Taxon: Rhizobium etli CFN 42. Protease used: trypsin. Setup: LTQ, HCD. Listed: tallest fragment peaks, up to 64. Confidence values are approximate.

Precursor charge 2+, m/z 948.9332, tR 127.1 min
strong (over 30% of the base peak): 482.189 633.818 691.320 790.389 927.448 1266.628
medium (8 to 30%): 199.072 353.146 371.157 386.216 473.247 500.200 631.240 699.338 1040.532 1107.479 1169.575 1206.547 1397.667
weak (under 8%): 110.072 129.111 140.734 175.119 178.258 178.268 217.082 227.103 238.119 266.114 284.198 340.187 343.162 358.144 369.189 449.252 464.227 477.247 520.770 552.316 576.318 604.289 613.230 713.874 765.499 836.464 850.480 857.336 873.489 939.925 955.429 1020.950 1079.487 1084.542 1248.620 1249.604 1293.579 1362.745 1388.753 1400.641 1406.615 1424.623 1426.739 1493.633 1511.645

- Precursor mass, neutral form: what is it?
  1895.852 Da, where the mass equals 2 times (m/z − 1.00728).

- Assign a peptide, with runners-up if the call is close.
  [Gln->pyro-Glu]-QTASEMPELHVSMSPGGR
Estimated probability: 99%

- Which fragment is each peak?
  m/z 1266.628: y12
m/z 691.320: y7
m/z 927.448: y9
m/z 633.818: y12++
m/z 482.189: b5-H2O
m/z 790.389: y8
m/z 500.200: b5
m/z 199.072: int(SE-H2O)
m/z 1107.479: b10
m/z 386.216: y4
m/z 1040.532: y10
m/z 353.146: b4-H2O
m/z 699.338: y13++
m/z 371.157: b4
m/z 473.247: y5
m/z 1397.667: y13
m/z 1206.547: b11
m/z 631.240: b6
m/z 1169.575: y11
m/z 217.082: int(SE)
m/z 939.925: precursor-H2O++
m/z 340.187: int(PEL)
m/z 604.289: y6
m/z 175.119: y1
m/z 227.103: int(PE)
m/z 520.770: y10++
m/z 477.247: int(PELH)
m/z 1293.579: b12
m/z 464.227: y9++
m/z 110.072: H immonium
m/z 343.162: a4
m/z 1249.604: y12-NH3
m/z 1079.487: a10
m/z 358.144: int(EMP)
m/z 1248.620: y12-H2O
m/z 576.318: int(PELHV)
m/z 266.114: b3-H2O
m/z 369.189: y4-NH3
m/z 1493.633: b14-H2O
m/z 1511.645: b14
m/z 1424.623: b13
m/z 857.336: b8
m/z 1406.615: b13-H2O
m/z 613.230: b6-H2O

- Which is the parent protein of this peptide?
  Plasmid partitioning protein RepAd (RHE_PD00352, O33977), residues 67 to 84.

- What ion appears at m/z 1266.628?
  m/z 1266.628 is due to y12, that is, the last 12 residues (PELHVSMSPGGR), charge 1+.

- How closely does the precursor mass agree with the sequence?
  Calc. m/z 948.9326, error +0.7 ppm.

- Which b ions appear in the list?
  b4, b5, b6, b8, b10, b11, b12, b13 and b14.